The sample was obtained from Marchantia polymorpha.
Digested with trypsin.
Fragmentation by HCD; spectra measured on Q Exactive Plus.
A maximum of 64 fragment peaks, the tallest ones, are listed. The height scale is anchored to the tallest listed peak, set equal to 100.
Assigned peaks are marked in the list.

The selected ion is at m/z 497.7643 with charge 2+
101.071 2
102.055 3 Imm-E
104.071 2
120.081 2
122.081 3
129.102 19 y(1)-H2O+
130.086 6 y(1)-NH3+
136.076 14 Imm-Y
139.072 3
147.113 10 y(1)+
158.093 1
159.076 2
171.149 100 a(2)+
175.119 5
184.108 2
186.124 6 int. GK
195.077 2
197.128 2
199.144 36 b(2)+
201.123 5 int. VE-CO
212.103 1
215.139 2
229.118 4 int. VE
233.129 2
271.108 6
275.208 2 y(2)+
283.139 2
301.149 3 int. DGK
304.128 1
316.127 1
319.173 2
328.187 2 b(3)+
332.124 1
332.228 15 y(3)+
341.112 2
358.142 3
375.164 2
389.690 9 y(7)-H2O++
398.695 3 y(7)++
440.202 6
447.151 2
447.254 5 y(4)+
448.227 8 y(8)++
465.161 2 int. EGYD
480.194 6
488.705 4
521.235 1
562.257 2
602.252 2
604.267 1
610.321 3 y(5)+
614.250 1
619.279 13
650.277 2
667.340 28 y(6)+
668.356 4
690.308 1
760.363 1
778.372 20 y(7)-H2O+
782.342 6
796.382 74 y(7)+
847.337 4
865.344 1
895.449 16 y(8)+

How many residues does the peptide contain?
Length: 9 residues.

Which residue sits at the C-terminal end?
Residue: lysine (K).

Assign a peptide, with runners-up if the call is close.
VVEGYDGKK (firm)
Probable co-eluting peptide: NPYGNEGSR [z=2] - y(1)+ 175.119, b(2)+ 212.103, y(3)+ 319.173, b(3)+ 375.164, y(5)+ 562.257, y(6)+ 619.279, y(7)+ 782.342